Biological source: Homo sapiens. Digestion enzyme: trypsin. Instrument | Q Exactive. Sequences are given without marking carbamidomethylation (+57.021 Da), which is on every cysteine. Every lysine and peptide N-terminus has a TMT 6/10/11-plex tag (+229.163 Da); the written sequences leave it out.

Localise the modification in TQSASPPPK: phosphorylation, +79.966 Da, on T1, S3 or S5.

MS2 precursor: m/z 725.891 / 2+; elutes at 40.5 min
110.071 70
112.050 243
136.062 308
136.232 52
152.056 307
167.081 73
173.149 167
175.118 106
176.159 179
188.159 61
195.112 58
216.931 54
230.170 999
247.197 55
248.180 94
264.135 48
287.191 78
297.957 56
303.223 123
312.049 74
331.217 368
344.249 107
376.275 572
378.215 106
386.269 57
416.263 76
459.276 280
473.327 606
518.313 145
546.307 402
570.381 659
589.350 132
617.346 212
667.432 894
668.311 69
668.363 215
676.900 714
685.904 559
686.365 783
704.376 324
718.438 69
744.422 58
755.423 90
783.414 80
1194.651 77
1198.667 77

The answer is S5, corresponding to TQSAS[+79.9663]PPPK. Evidence: b3 at 546.307 and b4 at 617.346. Fits S5. Does not fit S3. Ion evidence (b1 at 331.217, b2 at 459.276 and b3 at 546.307) fits S5, not T1.

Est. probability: 0.99
Fragment matches:
230.170  tag ion
667.432  y4
686.365  b5-H3PO4
676.900  precursor-H3PO4++
570.381  y3
473.327  y2
376.275  y1
546.307  b3
331.217  b1
459.276  b2
617.346  b4
518.313  a3
589.350  a4
303.223  a1
783.414  b6-H3PO4
195.112  internal PP